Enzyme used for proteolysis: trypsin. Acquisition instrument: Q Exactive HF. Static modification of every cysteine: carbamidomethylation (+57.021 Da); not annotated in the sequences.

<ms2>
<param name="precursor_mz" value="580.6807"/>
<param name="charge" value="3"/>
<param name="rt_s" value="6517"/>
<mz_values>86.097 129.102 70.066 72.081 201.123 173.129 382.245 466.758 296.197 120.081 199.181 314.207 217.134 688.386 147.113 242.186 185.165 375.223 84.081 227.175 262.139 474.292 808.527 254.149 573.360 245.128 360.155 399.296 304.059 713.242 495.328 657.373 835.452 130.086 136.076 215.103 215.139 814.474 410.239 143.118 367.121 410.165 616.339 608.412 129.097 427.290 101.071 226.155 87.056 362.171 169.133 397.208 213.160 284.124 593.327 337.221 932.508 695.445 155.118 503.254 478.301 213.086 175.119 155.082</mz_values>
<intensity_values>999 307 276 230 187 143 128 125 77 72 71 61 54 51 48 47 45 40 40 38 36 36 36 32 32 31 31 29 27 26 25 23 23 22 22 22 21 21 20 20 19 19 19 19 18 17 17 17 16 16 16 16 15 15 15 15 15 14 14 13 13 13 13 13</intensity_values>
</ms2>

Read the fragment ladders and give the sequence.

A precursor at m/z 580.6807 with charge 3+ means a neutral mass of 1739.020 Da.

The y ions, taken from the C-terminus, build up from water plus a proton (19.018):
y1 147.113: +128.095 = K
y2 262.139: +115.026 = D
y3 375.223: +113.084 = L/I
y4 474.292: +99.069 = V
y5 573.360: +99.068 = V
y6 688.386: +115.026 = D
y7 835.452: +147.066 = F
y8 932.508: +97.056 = P
Delta (MH+ - last y): 807.52 = a gap (residues unknown)

b-ion ladder, read starting at the N-terminus, from a single proton (1.007):
b2 201.123: +200.116 = a gap that may be L/I + S, or T + V (this step gives no order)
b3 314.207: +113.084 = L/I
b4 427.290: +113.083 = L/I
b 808.527: +381.237 = a gap (residues unknown)

Partial sequence: [gap 200.116]LL[gap 381.237]PFDVVLDK. Read L as L or I.

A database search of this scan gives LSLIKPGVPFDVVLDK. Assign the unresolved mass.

200.116 Da is LS, whose residues add up to 200.116.
381.237 Da is KPGV, whose residues add up to 381.238.
The whole peptide comes to 1739.023 Da, against 1739.020 measured.

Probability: 0.99
Peaks accounted for: 86.097: immonium L/I, 129.102: y1-H2O, 70.066: immonium P, 72.081: immonium V, 201.123: b2, 173.129: a2, 382.245: internal KPGV, 466.758: y8^2, 296.197: b3-H2O, 120.081: immonium F, 199.181: internal LI-CO, 314.207: b3, 217.134: internal PF-CO, 688.386: y6, 147.113: y1, 242.186: internal IK, 185.165: internal VL-CO, 375.223: y3, 84.081: immonium K-NH3, 227.175: internal LI, 262.139: y2, 474.292: y4, 808.527: b8, 254.149: internal PGV, 573.360: y5, 245.128: internal PF, 360.155: internal PFD, 399.296: a4, 657.373: y12^2, 835.452: y7, 130.086: y1-NH3, 215.103: internal DV, 427.290: b4, 226.155: internal KP, 362.171: internal FDV, 213.160: internal VL, 593.327: y11^2, 932.508: y8, 155.082: internal PG